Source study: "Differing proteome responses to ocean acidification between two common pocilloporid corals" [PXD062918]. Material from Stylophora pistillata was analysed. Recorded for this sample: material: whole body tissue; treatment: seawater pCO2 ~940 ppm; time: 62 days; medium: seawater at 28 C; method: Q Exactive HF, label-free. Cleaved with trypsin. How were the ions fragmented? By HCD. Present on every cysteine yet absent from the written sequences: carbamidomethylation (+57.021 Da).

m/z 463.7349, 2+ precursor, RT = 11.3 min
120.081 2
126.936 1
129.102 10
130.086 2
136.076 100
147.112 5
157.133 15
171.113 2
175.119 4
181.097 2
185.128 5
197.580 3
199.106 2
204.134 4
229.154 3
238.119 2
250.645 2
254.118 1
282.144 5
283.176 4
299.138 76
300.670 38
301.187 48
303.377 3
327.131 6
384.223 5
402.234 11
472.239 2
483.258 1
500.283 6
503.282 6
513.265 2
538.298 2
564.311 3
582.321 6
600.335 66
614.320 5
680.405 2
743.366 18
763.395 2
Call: YYPTTPGK (prob. 99%)
Modified residues: none
Molecular formula: C44H63N9O13
Monoisotopic mass: 925.4545 Da
Error: +0.8 ppm
Bonds covered: 7 of 7
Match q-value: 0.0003
Protein match: Filamin-A (Flna, A0A2B4S6V6)
Protein positions: 678-685
Measured neutral mass: 925.455 Da
Residues whose order the peaks leave open: none
Peaks accounted for:
147.11 → y1+
204.13 → y2+
301.19 → y3+
402.23 → y4+
503.28 → y5+
600.34 → y6+
300.67 → y6++
763.40 → y7+
327.13 → b2+
129.10 → y1-H2O+
130.09 → y1-NH3+
283.18 → y3-H2O+
384.22 → y4-H2O+
582.32 → y6-H2O+
299.14 → a2+
171.11 → internal PT-CO
181.10 → internal PT-H2O
199.11 → internal PT
136.08 → Imm-Y